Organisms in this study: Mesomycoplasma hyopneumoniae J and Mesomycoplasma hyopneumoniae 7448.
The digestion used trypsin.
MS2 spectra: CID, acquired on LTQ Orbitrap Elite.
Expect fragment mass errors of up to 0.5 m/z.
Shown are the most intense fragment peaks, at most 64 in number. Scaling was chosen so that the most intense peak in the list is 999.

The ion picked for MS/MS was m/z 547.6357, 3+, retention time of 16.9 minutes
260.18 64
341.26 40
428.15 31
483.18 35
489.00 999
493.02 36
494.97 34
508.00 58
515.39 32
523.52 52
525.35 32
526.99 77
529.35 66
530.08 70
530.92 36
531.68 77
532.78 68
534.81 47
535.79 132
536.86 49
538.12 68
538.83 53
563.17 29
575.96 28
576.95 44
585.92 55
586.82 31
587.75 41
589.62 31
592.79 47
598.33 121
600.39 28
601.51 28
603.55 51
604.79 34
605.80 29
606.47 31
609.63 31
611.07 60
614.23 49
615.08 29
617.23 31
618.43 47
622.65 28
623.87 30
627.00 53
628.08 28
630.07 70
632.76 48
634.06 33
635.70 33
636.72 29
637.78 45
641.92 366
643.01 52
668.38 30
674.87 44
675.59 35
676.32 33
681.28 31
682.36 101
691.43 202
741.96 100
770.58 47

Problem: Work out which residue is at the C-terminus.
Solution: K, that is, lysine.

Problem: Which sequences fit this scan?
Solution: {"TGTVSPNPEKAVAEIK": "high, 99%"}

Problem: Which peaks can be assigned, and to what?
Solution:
ion	m/z
y14-H2O+++	489.00
y12++	641.92
y13++ or b14++	691.43
y11++	598.33
b14-H2O++ or y13-H2O++	682.36
y14++	741.96

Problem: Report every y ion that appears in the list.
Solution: y11, y12 and y14.

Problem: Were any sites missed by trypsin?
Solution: The missed-cleavage count is 1, with no cut after K10.

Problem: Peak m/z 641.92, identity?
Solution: The ion at m/z 641.92 is y12++, corresponding to the last 12 residues (SPNPEKAVAEIK), charge 2+.

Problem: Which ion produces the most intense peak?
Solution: The peak at m/z 489.00 belongs to y14-H2O+++, i.e. the last 14 residues (TVSPNPEKAVAEIK), charge 3+ after loss of water.